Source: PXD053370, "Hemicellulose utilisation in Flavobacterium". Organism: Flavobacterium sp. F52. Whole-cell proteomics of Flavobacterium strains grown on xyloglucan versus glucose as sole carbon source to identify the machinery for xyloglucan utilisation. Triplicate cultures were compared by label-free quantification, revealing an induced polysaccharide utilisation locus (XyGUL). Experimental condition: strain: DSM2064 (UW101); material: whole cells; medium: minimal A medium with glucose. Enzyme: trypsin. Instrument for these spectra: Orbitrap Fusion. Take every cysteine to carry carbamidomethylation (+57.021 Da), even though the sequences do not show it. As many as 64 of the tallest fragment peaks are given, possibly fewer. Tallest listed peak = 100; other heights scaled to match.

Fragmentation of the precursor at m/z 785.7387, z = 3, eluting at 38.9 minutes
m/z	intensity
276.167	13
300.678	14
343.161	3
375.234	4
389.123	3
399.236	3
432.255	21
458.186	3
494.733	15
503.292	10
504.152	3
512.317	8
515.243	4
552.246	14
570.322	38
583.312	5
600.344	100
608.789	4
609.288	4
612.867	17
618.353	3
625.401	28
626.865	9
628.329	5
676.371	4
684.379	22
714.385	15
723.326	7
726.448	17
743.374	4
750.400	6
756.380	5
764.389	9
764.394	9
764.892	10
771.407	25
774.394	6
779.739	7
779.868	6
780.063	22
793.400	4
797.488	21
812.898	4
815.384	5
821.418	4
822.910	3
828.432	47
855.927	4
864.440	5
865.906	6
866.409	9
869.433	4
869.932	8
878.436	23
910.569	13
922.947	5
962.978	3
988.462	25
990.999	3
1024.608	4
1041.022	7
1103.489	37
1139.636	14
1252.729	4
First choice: VKGNLLTALNDIDCGGNPAGVTR
Confidence: high, 99%
Monoisotopic mass: 2354.2012 Da
Share of listed intensity explained: 88%
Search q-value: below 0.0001
Explained peaks: y6 (600.344), y9 (828.432), b11²⁺ (570.322), y11 (1103.489), b6 (625.401), y10 (988.462), y8 (771.407), b17²⁺ (878.436), parent-NH3³⁺ (780.063), b13²⁺ (684.379), y4 (432.255), b8 (797.488), b7 (726.448), y10²⁺ (494.733), y7 (714.385), y11²⁺ (552.246), b11 (1139.636), y6²⁺ (300.678), b9 (910.569), y2 (276.167), y5 (503.292), b14²⁺ iso1 (764.892), b14²⁺ (764.394), b12²⁺ (626.865), y17²⁺ iso1 (866.409), b17-NH3²⁺ (869.932), b5 (512.317), y14²⁺ (723.326), parent-H2O³⁺ (779.739), y17²⁺ (865.906), y15²⁺ (779.868), y16²⁺ (815.384), y6-NH3 (583.312), b10 (1024.608), y3 (375.234), b16-NH3²⁺ (812.898), b16²⁺ (821.418), y12²⁺ iso1 (609.288), b12 (1252.729), y12²⁺ (608.789), b17-H2O²⁺ (869.433), internal-NDID (458.186), b4 (399.236), b12-NH3²⁺ (618.353), b20²⁺ (990.999), internal-CGGN (389.123), internal-LND (343.161)